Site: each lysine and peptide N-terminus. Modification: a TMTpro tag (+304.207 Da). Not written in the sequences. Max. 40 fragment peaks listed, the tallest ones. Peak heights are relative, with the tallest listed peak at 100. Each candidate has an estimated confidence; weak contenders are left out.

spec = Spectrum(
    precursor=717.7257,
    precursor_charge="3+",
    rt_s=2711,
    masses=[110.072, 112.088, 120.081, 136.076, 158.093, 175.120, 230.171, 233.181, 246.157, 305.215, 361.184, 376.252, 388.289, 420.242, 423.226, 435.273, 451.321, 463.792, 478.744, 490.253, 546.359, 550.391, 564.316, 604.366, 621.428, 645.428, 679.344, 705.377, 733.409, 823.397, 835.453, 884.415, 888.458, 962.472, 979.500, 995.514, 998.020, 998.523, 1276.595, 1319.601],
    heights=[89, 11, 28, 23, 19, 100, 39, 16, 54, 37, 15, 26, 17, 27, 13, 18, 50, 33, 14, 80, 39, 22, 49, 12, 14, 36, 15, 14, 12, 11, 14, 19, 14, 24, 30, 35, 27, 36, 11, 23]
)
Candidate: ALGVAVGGGADGSRDELFR
Confidence: almost certain, 99%
PTMs: only the fixed ones | Chemical formula: C86[13C]7H152N26[15N]2O30 | Calculated mass: 2150.1405 Da | Mass error: +6.9 ppm | Intensity explained: 49% | Stretches of unproven order: L2-G3, A5-D11, G12-S13, L17-F18
Identified fragments: 112.088 (Imm-R-NH3), 120.081 (Imm-F), 158.093 (y1-NH3), 175.120 (y1), 305.215 (whole tag), 376.252 (b1), 435.273 (y3), 490.253 (y8++), 546.359 (b3), 564.316 (y4), 645.428 (b4), 679.344 (y5), 823.397 (y17-NH3++), 835.453 (y6), 888.458 (y18++), 962.472 (y8-NH3), 979.500 (y8), 1319.601 (y13-NH3)

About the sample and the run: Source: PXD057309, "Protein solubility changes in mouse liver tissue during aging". Taxonomy: Mus musculus. Conditions of this sample: run type: fraction series; material: liver; fraction: 40. enzyme=trypsin. The peptide ions were fragmented by HCD; the mass spectrometer was Orbitrap Exploris 480.